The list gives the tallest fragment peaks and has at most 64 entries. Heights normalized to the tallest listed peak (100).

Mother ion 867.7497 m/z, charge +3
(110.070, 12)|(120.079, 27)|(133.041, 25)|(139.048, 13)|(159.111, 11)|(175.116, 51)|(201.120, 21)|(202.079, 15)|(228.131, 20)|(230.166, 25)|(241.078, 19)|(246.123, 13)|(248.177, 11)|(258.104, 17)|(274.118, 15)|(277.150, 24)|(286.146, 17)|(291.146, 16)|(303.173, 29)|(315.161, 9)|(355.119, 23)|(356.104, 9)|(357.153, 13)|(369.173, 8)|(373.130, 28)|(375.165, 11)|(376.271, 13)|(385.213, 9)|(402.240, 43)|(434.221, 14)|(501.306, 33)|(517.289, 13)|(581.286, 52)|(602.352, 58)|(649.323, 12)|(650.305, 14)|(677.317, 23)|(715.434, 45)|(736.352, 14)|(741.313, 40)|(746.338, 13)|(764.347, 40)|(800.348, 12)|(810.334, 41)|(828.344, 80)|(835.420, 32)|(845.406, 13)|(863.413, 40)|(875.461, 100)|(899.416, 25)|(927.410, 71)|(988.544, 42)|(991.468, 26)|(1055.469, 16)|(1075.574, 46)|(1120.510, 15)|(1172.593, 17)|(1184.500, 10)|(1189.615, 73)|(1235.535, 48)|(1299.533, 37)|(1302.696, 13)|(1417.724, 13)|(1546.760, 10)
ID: (tmt)-M(ox)GFC(cam)SVQEDINSLC(cam)LTVVQR 99%
Share of listed intensity explained: 86%
Cleavages seen: 18 of 19
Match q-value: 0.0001
Protein: Hydroxymethylglutaryl-CoA synthase, mitochondrial (Hmgcs2, P54869)
Peak identities:
(110.070, 12) "?"|(120.079, 27) "imm. F"|(133.041, 25) "imm. C(cam)"|(139.048, 13) "?"|(159.111, 11) "?"|(175.116, 51) "y1"|(201.120, 21) "internal-SL"|(202.079, 15) "internal-NS"|(228.131, 20) "internal-VQ"|(230.166, 25) "intact tag"|(241.078, 19) "?"|(246.123, 13) "internal-LC(cam)-CO"|(248.177, 11) "?"|(258.104, 17) "internal-QE"|(274.118, 15) "internal-LC(cam)"|(277.150, 24) "?"|(286.146, 17) "y2-NH3"|(291.146, 16) "?"|(303.173, 29) "y2"|(315.161, 9) "internal-SVQ"|(355.119, 23) "internal-QED-H2O"|(356.104, 9) "?"|(357.153, 13) "internal-C(cam)LT-H2O"|(369.173, 8) "?"|(373.130, 28) "internal-QED"|(375.165, 11) "internal-C(cam)LT"|(376.271, 13) "?"|(385.213, 9) "y3-NH3"|(402.240, 43) "y3"|(434.221, 14) "b2"|(501.306, 33) "y4"|(517.289, 13) "b3-CH4SO"|(581.286, 52) "b3"|(602.352, 58) "y5"|(649.323, 12) "?"|(650.305, 14) "?"|(677.317, 23) "b4-CH4SO"|(715.434, 45) "y6"|(736.352, 14) "?"|(741.313, 40) "b4"|(746.338, 13) "?"|(764.347, 40) "b5-CH4SO"|(800.348, 12) "a5"|(810.334, 41) "b5-H2O"|(828.344, 80) "b5"|(835.420, 32) "?"|(845.406, 13) "?"|(863.413, 40) "b6-CH4SO"|(875.461, 100) "y7"|(899.416, 25) "a6"|(927.410, 71) "b6"|(988.544, 42) "y8"|(991.468, 26) "b7-CH4SO"|(1055.469, 16) "b7"|(1075.574, 46) "y9"|(1120.510, 15) "b8-CH4SO"|(1172.593, 17) "y10-NH3"|(1184.500, 10) "b8"|(1189.615, 73) "y10"|(1235.535, 48) "b9-CH4SO"|(1299.533, 37) "b9"|(1302.696, 13) "y11"|(1417.724, 13) "y12"|(1546.760, 10) "y13"

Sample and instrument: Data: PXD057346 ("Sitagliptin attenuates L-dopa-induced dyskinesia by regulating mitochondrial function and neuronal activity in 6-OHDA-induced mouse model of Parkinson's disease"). The origin of the sample is Mus musculus. Striatal proteins digested on S-Trap with trypsin/LysC, TMT 11-plex labelled, pooled, high-pH reversed-phase fractionated into 24 fractions; nanoLC on C18 with Orbitrap Exploris 240 plus FAIMS Pro (CV -45/-60), HCD MS/MS. Experimental condition: run type: fraction series; material: striatum; mixed conditions: vehicle + L-dopa and sitagliptin + L-dopa; fraction: fraction 01. Proteins were cut into peptides with trypsin. The instrument was Orbitrap Exploris 240, and the fragmentation method was HCD.